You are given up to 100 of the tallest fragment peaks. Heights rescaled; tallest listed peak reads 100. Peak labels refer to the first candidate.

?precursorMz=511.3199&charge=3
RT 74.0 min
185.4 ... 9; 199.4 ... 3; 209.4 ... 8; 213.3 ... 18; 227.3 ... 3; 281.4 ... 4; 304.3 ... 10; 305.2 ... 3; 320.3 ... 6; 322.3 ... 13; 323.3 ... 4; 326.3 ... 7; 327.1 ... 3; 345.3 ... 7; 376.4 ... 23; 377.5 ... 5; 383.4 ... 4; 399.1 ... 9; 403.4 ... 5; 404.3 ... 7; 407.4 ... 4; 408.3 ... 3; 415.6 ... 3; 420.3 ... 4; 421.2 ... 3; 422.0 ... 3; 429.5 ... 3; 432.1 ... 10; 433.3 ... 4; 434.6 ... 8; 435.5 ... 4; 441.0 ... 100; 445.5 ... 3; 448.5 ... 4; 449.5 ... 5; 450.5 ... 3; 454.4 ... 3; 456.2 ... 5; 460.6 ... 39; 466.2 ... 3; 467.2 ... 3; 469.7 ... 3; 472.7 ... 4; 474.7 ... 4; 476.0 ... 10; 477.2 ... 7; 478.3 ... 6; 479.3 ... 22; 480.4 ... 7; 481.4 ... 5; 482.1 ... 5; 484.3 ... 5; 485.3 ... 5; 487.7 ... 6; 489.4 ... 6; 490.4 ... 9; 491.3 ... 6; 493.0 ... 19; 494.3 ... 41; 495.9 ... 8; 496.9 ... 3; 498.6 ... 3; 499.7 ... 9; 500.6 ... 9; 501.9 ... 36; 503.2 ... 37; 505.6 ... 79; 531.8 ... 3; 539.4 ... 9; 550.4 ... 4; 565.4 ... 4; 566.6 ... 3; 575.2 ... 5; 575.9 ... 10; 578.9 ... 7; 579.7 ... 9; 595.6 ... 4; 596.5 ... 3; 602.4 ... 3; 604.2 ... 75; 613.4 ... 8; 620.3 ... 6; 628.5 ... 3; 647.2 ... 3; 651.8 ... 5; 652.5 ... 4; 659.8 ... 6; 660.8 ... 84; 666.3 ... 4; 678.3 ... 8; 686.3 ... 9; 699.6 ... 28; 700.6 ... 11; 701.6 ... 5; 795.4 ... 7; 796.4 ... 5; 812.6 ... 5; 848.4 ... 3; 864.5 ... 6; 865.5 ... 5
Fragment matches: 441.0 [y8^3] | 660.8 [y8^2] | 604.2 [y7^2] | 460.6 [y4^2] | 376.4 [y1] | 213.3 [b2] | 432.1 [y3^2] | 613.4 [b6] | 326.3 [b3] | 377.5 [y1 isotope] | 383.4 [b4]
Ranking:
- VLLGETGK[+229.1629]EK[+229.1629]: 98%
Precursor mass error: -0.5 ppm
Intensity explained: 35%
Cleavages seen: 6 of 9
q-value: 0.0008
Source protein: Small ribosomal subunit protein uS17 (Rps11, P62281)
Location: 23-32
Taxon: Mus musculus
Measured neutral mass: 1530.938 Da
Residues the ladder does not order: V1-L2, E5-T6, K8-E9

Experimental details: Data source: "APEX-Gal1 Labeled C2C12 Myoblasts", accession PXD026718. Origin (species): Mus musculus. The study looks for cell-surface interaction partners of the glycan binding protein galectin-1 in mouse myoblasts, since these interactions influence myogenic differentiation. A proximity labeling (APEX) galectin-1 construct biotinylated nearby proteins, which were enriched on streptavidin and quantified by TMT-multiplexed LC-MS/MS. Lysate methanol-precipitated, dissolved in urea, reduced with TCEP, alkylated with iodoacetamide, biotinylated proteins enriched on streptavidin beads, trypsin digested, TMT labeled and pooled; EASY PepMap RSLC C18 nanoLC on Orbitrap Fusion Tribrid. Sample details: strain: C2C12; material: myoblast cells; treatment: APEX-galectin-1 proximity labeling; extract: streptavidin enrichment of biotinylated proteins. The proteins had been digested by trypsin. Acquisition details: instrument Orbitrap Fusion, fragmentation CID. Fragment masses are of low resolution, good to about 0.5 m/z.